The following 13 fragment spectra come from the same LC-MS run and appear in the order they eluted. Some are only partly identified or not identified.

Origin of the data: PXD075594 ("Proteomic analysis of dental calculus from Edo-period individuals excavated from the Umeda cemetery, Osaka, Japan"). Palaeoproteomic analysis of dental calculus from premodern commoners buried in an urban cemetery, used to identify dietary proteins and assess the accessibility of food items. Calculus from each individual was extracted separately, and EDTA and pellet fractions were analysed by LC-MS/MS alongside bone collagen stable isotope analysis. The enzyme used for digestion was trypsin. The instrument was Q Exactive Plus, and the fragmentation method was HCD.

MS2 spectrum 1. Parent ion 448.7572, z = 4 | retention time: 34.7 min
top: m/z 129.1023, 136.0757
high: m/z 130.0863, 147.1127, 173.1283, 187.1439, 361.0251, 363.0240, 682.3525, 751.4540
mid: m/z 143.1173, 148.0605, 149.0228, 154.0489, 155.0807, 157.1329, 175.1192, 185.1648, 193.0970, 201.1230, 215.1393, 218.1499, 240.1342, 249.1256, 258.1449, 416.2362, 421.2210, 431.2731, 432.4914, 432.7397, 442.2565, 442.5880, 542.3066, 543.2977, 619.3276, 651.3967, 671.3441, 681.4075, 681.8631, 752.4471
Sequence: LRSGQQ(+0.98)LEKPSHVLAK
Probability: 70%
Competing matches: LRSGQ(+0.98)QLEKPSHVLAK, 20%
The fragments leave the site open.
Fragment ions (first sequence): 129.10: y1-H2O; 147.11: y1; 130.09: y1-NH3; 751.45: y7; 671.34: b6; 201.12: y2-NH3; 218.15: y2; 542.31: b5; 681.86: b12 2+; 431.27: y8-H2O 2+; 421.22: int PSHV

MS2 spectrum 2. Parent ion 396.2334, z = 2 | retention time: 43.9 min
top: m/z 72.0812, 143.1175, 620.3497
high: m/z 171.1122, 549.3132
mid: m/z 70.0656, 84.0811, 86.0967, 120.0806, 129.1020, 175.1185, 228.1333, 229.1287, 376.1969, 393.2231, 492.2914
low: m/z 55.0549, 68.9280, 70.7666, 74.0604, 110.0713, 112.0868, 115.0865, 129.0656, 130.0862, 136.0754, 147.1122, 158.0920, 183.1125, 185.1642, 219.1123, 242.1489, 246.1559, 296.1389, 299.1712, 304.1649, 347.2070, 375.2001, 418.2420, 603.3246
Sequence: AVAGVFAR picked at isotope +1
Probability: 99%
Mods: none | Theoretical neutral mass: 789.4497 Da
Fragment ions: 143.12: a2; 72.08: imm V; 620.35: y6; 171.11: b2; 549.31: y5; 175.12: y1; 393.22: y3; 228.13: int VAG; 120.08: imm F; 376.20: y3-NH3; 492.29: y4; 229.13: y2-NH3; 158.09: y1-NH3; 219.11: int FA; 246.16: y2; 375.20: int AGVF; 242.15: b3; 603.32: y6-NH3; 299.17: b4; 112.09: imm R-NH3; 129.07: int AG; 304.16: int GVF

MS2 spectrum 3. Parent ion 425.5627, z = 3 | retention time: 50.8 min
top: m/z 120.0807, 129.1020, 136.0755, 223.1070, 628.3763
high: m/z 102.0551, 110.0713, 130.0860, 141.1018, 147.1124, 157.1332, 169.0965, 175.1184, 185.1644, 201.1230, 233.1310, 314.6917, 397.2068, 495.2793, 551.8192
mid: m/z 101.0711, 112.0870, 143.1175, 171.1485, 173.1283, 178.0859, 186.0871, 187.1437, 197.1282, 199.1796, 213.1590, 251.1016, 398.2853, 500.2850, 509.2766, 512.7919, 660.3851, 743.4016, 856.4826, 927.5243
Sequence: SYPAVEPERVK
Probability: 55%
Competing matches: SYPAIN(+0.98)PERVK, 35%
Different peptides fit this precursor.
Fragment ions (first sequence): 223.11: a2; 129.10: y1-H2O; 628.38: y5; 136.08: imm Y; 147.11: y1; 130.09: y1-NH3; 314.69: y5 2+; 102.06: imm E; 397.21: int PAVE; 856.48: y7; 927.52: y8; 112.09: imm R-NH3; 251.10: b2; 512.79: y9 2+

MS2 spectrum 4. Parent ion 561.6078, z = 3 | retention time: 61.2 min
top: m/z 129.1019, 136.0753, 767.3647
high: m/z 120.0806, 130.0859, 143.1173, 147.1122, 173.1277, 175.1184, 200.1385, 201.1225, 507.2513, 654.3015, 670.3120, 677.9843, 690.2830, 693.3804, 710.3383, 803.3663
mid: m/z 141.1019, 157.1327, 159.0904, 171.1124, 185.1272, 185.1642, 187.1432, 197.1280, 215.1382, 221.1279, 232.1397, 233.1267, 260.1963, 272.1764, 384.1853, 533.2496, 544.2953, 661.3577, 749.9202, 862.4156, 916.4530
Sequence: N(+0.98)AREM(+15.99)ALLPYSSSAR
Probability: 80%
Fragment ions: 136.08: imm Y; 767.36: y7; 690.28: b6; 507.25: y5; 803.37: b7; 175.12: y1; 670.31: y6; 384.19: y7 2+; 916.45: b8

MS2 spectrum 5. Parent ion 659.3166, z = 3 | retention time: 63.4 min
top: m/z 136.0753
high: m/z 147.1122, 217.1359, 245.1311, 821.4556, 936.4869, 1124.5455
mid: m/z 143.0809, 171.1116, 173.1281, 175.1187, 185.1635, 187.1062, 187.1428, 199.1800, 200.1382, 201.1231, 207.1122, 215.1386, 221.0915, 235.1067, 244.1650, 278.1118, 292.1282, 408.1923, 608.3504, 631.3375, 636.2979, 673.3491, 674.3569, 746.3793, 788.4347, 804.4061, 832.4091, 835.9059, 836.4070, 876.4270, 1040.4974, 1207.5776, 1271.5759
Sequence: AAYGAASIM(+15.99)GMN(+0.98)NVAYRAK
Probability: 85%
Mods: oxidation on M9 and deamidation on N12 | Theoretical neutral mass: 1974.9292 Da | Error: -0.6 ppm
Fragment ions: 136.08: imm Y; 821.46: y7; 147.11: y1; 936.49: y8; 1124.55: y10; 235.11: int AY; 201.12: y2-NH3; 292.13: int AYG; 221.09: int YG; 608.35: y5; 207.11: int AY-CO; 1207.58: y11-CH4SO; 143.08: b2; 836.41: y16 2+ iso1; 200.14: y2-H2O; 636.30: y11 2+; 835.91: y16 2+; 1271.58: y11; 171.11: int VA

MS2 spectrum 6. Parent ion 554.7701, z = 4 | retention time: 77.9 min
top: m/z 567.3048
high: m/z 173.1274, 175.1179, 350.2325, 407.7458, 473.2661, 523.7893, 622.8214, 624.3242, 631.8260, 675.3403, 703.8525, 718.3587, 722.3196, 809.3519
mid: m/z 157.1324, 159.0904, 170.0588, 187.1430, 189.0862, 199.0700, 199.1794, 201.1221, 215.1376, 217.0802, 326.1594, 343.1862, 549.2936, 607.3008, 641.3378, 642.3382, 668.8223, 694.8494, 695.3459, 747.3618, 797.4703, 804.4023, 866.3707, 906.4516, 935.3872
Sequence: WRYTN(+0.98)SGSESTMDAIRIAR picked at isotope +1
Probability: 90%
Mods: deamidation on N5 | Theoretical neutral mass: 2214.0488 Da
Fragment ions: 567.30: y10 2+; 350.23: y6 2+; 523.79: y9 2+; 631.83: y11 2+; 722.32: b5; 473.27: y8 2+; 175.12: y1; 622.82: y11-H2O 2+; 675.34: y12 2+; 703.85: y13 2+; 407.75: y7 2+; 809.35: b6; 866.37: b7; 747.36: y14 2+; 159.09: imm W; 217.08: int TN(+0.98); 189.09: int ST; 607.30: b4; 935.39: b8-H2O; 343.19: b2; 199.07: int TN(+0.98)-H2O; 695.35: y13-NH3 2+; 326.16: b2-NH3; 694.85: y13-H2O 2+

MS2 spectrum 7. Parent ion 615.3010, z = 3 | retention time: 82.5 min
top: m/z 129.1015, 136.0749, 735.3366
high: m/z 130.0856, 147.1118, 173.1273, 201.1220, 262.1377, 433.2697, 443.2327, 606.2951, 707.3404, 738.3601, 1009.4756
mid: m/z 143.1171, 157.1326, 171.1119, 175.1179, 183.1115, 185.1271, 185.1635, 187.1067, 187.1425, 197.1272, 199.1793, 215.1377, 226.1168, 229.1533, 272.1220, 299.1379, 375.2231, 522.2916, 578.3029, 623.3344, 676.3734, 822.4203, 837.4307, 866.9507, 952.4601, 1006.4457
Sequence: RGATGYEVGDVDTFIDK picked at isotope +1
Probability: 99%
Mods: none | Theoretical neutral mass: 1841.8796 Da
Fragment ions: 735.34: b7; 136.07: imm Y; 129.10: y1-H2O; 606.30: b6; 147.11: y1; 1009.48: y9; 707.34: a7; 443.23: b5; 738.36: y6; 262.14: y2; 130.09: y1-NH3; 578.30: a6; 1006.45: b10; 623.33: y5; 375.22: y3; 837.43: y7; 952.46: y8; 522.29: y4; 272.12: int VGD

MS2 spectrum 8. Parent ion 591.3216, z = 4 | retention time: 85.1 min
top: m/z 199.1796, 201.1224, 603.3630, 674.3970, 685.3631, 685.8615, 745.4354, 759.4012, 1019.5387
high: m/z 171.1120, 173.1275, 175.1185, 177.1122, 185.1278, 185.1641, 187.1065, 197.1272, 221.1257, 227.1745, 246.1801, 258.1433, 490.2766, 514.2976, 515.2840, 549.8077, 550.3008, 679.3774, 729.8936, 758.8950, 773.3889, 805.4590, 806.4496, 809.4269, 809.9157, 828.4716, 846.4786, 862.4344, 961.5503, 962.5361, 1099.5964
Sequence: GRYLLAATFGNVHGVYKPGN(+0.98)VK
Probability: 75%
Competing matches: GRYLLAATFGN(+0.98)VHGVYKPGNVK, 15%
The fragments leave the site open.
Fragment ions (first sequence): 674.40: b6; 199.18: int LL-CO; 745.44: b7; 603.36: b5; 685.86: y13 2+ iso1; 685.36: y13 2+; 759.40: y14 2+ iso1; 490.28: b4; 515.28: y5; 227.17: int LL; 758.90: y14 2+; 962.54: y9; 246.18: y2; 185.13: int LA; 846.48: b8; 809.43: y15 2+; 258.14: y5 2+; 550.30: y10 2+; 828.47: b8-H2O; 1099.60: y10; 806.45: y7

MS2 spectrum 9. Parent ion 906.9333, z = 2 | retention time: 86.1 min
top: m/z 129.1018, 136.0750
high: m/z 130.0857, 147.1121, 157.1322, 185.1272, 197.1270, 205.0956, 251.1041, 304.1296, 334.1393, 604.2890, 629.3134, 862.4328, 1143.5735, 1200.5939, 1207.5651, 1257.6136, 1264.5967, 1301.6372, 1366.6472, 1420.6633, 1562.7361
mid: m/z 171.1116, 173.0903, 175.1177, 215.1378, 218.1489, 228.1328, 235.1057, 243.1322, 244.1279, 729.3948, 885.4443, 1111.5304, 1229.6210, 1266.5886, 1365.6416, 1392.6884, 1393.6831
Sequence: FGEITGPPSAYQIEM(+15.99)R picked at isotope +1
Probability: 65%
Competing matches: FGEITGPP(+15.99)SAYQIEMR picked at isotope +1, 5%; FGEITGP(+15.99)PSAYQIEMR picked at isotope +1, 5%
The fragments leave the site open.
Fragment ions (first sequence): 136.08: imm Y; 334.14: b3; 1200.59: y11-CH4SO; 1207.57: y10; 604.29: y10 2+; 1264.60: y11; 1143.57: y10-CH4SO; 205.10: b2; 1301.64: y12-CH4SO; 862.43: y7-CH4SO; 1366.65: y12 iso1; 1365.64: y12; 175.12: y1

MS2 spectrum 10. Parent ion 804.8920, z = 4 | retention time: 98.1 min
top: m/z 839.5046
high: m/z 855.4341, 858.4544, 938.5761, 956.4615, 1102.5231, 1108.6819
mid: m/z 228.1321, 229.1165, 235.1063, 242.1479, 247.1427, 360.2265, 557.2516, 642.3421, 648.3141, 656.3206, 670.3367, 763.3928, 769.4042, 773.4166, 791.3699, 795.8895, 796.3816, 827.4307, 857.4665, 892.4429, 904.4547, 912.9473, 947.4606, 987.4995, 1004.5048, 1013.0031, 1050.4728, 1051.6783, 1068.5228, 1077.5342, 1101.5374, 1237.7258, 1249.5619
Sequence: GFADAESDGIVQISN(+0.98)GGAAYWSGSSRLDRVK picked at isotope +2
Probability: 45%
Fragment ions: 956.46: y18 2+; 855.43: y16 2+; 912.95: y17 2+; 1013.00: y19 2+; 904.45: y17-NH3 2+; 947.46: y18-H2O 2+; 1004.50: y19-NH3 2+; 1068.52: y20-NH3 2+

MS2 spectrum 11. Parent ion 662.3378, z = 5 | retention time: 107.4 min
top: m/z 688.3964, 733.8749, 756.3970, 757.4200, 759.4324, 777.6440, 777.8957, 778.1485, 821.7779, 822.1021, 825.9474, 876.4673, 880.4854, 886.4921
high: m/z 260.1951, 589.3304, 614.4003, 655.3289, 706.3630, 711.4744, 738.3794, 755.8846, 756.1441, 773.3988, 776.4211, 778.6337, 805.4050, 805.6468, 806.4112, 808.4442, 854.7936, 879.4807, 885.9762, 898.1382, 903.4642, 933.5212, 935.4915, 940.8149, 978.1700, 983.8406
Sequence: AQ(+0.98)SAEEEVHADKFITHMLDRDATPLLGAIK
Probability: 70%
Competing matches: AQSAEEEVHADKFITHMLDRDATPLLGAIK picked at isotope +1, 20%
A deamidated peptide is hard to tell from a heavier isotope of the unmodified one.
Fragment ions (first sequence): 876.47: y16 2+; 757.42: y14 2+; 821.78: y22 3+; 825.95: y15 2+; 983.84: y26 3+; 260.20: y2; 854.79: y23 3+; 940.81: y25 3+; 711.47: y7

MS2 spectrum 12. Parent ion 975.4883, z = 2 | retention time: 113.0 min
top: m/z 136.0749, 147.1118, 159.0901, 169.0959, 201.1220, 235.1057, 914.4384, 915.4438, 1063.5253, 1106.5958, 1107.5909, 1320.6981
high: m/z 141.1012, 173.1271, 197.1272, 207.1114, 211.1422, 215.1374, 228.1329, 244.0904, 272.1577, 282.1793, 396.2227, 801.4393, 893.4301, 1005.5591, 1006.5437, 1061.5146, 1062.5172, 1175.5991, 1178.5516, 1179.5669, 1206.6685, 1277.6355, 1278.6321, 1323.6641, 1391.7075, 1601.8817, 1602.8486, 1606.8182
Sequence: GGEWQIVDGLELNDFQK picked at isotope +2
Probability: 70%
Fragment ions: 159.09: imm W; 147.11: y1; 1063.53: y9; 1278.63: y11 iso1; 1178.55: y10; 244.09: b3; 1277.64: y11; 893.43: y7

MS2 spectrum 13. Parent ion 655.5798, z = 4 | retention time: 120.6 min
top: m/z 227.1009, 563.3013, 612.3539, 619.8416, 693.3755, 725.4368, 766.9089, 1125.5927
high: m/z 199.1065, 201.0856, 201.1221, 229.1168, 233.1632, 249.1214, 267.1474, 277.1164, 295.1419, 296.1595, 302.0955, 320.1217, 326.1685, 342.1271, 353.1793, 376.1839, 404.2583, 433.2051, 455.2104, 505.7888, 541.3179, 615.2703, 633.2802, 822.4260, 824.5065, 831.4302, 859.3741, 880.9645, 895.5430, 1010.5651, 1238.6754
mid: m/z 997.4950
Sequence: none found